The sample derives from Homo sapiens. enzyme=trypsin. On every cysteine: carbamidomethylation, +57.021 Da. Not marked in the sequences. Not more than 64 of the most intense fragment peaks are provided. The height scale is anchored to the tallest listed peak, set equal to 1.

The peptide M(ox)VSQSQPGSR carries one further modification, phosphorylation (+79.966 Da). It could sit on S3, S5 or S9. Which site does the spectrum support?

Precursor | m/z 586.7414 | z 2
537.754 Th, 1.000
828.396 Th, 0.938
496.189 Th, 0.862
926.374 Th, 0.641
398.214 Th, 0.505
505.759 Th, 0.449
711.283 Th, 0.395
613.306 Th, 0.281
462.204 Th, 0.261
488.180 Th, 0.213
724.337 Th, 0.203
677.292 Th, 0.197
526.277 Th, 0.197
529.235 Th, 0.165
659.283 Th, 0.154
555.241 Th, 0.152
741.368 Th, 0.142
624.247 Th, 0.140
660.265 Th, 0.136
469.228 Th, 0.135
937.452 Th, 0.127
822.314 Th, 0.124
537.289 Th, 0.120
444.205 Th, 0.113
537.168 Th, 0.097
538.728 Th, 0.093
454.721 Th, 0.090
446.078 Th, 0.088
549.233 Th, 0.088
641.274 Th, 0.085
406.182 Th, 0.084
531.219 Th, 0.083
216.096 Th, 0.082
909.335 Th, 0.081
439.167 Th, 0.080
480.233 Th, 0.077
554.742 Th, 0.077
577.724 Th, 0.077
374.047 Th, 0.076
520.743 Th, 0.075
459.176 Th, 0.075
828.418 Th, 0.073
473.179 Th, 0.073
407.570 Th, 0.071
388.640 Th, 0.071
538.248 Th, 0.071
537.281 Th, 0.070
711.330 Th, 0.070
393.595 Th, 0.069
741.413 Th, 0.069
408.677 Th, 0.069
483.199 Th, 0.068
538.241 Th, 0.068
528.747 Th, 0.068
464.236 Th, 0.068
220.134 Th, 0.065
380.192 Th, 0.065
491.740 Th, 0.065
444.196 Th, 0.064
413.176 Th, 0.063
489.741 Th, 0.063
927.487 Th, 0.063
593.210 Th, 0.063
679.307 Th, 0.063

The location is S9: M(ox)VSQSQPGS(ph)R. The evidence from y4+ at 496.189, y5+ at 624.247 and b6+ at 677.292 fits S9 and not S5. S9 fits b4+ at 462.204, y4+ at 496.189 and y6+ at 711.283; the alternative, S3, fails to.

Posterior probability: 99%
Fragment ions: 537.754 (prec-H3PO4++), 828.396 (y8-H3PO4+), 496.189 (y4+), 926.374 (y8+), 398.214 (y4-H3PO4+), 711.283 (y6+), 613.306 (y6-H3PO4+), 462.204 (b4+), 677.292 (b6+), 526.277 (y5-H3PO4+), 659.283 (b6-H2O+), 741.368 (y7-H3PO4+), 624.247 (y5+), 660.265 (b6-NH3+), 822.314 (y7-NH3+), 549.233 (b5+), 531.219 (b5-H2O+), 216.096 (int(SQ)), 909.335 (y8-NH3+), 554.742 (prec-CH4SO++), 464.236 (y9-H3PO4++), 444.196 (b4-H2O+)